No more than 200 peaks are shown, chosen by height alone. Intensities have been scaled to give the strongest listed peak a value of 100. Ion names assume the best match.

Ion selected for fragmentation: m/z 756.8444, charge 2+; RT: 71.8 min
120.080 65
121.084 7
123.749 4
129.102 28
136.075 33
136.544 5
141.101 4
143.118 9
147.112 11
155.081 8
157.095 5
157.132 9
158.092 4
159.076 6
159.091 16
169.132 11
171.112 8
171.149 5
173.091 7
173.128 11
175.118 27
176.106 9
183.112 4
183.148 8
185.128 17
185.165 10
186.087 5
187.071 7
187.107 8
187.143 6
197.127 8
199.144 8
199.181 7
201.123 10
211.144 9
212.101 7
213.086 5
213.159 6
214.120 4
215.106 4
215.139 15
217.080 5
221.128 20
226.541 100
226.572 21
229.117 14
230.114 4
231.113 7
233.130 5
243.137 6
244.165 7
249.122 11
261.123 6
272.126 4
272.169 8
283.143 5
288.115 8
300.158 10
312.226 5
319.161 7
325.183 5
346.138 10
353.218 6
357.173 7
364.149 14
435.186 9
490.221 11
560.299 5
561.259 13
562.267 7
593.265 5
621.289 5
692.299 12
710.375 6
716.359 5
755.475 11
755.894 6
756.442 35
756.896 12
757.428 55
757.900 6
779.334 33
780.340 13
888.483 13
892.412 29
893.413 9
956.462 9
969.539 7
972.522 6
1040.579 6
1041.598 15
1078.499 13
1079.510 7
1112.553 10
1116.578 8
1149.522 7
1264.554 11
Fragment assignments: {"147.112": "y1 +K", "319.161": "y3 +GD", "490.221": "y5 +GN", "561.259": "y6 +A", "692.299": "y7 +M", "779.334": "y8 +S", "892.412": "y9 +L", "1078.499": "y10 +W", "1149.522": "y11 +A", "1264.554": "y12 +D", "249.122": "b2 +FT", "364.149": "b3 +D", "435.186": "b4 +A", "129.102": "y1-H2O", "231.113": "b2-H2O", "346.138": "b3-H2O", "221.128": "a2", "288.115": "int. TDA", "120.080": "Imm-F", "159.091": "Imm-W", "121.084": "Imm-F M+1", "562.267": "y6 M+1", "780.340": "y8 M+1", "893.413": "y9 M+1", "1079.510": "y10 M+1"}
Candidate: FTDAWLSMAGNGDK (confidence 0.99)
Modified residues: none | Elemental formula: C66H97N17O22S | Monoisotopic mass: 1511.6715 Da | Share of listed intensity explained: 33% | Backbone bonds with an ion: 10 of 13 | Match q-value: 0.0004 | Precursor neutral mass: 1511.674 Da | Order not fixed by the main ion series: F1-T2, G10-N11, G12-D13

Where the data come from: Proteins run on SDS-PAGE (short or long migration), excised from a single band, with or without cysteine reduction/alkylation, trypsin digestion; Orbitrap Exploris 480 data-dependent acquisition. Digest: trypsin. The spectra were recorded on Orbitrap Exploris 480.